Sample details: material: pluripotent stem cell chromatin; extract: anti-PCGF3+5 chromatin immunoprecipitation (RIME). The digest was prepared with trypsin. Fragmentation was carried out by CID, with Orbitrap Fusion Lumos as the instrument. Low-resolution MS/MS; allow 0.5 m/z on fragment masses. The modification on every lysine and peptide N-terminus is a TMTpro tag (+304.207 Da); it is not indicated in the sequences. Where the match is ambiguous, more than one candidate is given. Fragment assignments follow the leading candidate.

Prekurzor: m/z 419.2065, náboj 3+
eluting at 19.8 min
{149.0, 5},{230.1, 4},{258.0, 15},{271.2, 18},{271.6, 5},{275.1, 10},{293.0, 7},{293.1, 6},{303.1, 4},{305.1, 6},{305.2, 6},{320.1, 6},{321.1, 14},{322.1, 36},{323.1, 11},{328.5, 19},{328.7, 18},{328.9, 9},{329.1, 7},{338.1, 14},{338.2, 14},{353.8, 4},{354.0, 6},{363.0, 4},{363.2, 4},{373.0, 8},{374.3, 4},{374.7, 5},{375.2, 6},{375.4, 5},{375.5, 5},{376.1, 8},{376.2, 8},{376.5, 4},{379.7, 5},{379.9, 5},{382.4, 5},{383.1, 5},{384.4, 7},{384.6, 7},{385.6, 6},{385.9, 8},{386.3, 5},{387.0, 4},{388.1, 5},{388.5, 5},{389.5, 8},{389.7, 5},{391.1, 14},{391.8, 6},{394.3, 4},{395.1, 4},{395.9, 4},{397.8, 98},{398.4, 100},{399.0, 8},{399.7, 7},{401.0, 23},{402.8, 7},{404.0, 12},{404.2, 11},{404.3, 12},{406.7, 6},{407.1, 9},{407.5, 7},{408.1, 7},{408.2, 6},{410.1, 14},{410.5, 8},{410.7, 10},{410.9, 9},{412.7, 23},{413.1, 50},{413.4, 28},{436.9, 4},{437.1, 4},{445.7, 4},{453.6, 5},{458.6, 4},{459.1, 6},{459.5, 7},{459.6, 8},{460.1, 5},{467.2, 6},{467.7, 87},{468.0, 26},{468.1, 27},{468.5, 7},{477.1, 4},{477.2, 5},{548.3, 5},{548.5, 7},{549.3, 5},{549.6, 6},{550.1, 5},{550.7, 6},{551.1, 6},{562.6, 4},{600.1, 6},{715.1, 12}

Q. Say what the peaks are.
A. 322.1: y2 +M[+15.9949]R, 437.1: y3 +D, 715.1: y5 +DY, 404.3: b1 +V, 271.2: b2++ +H, 328.5: b3++ +D, 410.1: b4++ +Y, 467.7: b5++ +D, 376.2: a1, 413.1: precursor-H2O+++

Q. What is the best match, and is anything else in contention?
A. VHDYDM[+15.9949]R
Confidence: 90%

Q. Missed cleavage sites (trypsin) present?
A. There are none.

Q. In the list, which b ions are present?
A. b1, b2, b3, b4 and b5.